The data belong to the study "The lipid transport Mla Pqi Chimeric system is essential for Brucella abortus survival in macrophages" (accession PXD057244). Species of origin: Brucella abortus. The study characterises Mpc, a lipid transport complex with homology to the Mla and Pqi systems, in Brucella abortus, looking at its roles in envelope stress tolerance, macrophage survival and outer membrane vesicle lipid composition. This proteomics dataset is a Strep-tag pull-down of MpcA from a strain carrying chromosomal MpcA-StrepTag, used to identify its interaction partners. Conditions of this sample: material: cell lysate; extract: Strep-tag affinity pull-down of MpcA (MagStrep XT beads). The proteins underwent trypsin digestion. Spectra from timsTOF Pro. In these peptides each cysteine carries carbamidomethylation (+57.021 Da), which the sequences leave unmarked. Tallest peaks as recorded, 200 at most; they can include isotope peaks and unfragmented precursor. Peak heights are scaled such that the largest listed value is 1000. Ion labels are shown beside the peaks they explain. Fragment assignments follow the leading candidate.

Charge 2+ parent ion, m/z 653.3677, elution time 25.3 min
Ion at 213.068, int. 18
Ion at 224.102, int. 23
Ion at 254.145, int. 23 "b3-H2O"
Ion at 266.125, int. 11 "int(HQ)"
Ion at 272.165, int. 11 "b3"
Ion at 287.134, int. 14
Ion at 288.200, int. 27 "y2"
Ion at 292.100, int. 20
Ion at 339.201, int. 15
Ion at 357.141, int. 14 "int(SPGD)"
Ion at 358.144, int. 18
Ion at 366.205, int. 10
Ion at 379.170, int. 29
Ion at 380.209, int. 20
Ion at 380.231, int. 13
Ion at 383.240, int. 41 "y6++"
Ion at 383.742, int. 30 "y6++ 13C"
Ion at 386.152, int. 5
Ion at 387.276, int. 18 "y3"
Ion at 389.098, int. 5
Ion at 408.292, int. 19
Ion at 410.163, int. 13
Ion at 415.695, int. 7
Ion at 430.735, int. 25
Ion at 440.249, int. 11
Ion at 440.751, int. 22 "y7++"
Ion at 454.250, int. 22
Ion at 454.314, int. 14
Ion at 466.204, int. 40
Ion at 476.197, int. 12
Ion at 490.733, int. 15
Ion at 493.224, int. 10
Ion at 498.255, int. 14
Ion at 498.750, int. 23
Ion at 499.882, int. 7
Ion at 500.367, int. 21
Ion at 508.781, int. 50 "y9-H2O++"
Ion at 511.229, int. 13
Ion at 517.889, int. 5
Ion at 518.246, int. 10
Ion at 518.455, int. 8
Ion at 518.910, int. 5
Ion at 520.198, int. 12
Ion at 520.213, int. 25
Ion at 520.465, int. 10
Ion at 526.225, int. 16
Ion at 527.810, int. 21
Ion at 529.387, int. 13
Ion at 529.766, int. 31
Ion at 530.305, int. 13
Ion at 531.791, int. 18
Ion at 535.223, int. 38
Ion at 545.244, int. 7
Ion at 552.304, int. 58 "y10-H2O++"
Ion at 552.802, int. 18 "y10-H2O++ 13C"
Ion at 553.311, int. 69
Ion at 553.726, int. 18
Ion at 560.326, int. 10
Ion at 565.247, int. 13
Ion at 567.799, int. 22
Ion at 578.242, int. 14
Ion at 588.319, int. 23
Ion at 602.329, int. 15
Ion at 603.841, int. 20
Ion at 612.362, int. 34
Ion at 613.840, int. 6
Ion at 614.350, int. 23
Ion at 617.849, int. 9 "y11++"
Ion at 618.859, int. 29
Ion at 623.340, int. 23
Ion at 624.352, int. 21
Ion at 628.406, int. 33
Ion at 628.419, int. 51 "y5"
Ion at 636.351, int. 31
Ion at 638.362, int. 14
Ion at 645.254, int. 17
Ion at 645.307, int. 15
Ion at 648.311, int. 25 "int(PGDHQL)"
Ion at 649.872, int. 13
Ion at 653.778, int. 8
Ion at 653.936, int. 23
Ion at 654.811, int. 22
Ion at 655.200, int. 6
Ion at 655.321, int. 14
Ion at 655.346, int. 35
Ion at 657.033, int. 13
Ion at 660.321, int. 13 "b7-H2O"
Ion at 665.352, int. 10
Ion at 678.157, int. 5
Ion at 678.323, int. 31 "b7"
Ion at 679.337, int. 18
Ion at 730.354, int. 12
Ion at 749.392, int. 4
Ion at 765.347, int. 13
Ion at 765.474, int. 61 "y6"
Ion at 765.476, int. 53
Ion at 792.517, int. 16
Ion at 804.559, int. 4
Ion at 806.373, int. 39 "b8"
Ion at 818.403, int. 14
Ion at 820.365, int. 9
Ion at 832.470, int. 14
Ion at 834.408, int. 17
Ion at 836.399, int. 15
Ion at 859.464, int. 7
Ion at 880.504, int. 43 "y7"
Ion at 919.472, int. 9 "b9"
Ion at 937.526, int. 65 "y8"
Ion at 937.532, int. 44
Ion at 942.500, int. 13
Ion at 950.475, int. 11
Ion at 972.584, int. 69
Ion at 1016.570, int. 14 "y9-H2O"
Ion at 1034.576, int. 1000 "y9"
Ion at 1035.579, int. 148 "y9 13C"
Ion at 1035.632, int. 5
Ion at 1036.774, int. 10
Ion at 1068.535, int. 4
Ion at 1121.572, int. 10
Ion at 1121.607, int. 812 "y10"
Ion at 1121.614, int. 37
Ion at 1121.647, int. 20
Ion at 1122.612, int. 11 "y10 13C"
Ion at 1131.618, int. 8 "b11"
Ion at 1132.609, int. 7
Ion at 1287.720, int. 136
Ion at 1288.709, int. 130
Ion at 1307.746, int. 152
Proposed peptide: ALSPGDHQLVLR [0.99]
Modifications: none
Elemental formula: C57H96N18O17
Calculated mass: 1304.7201 Da
Mass error: +0.6 ppm
Intensity explained: 56%
Organism: Brucella abortus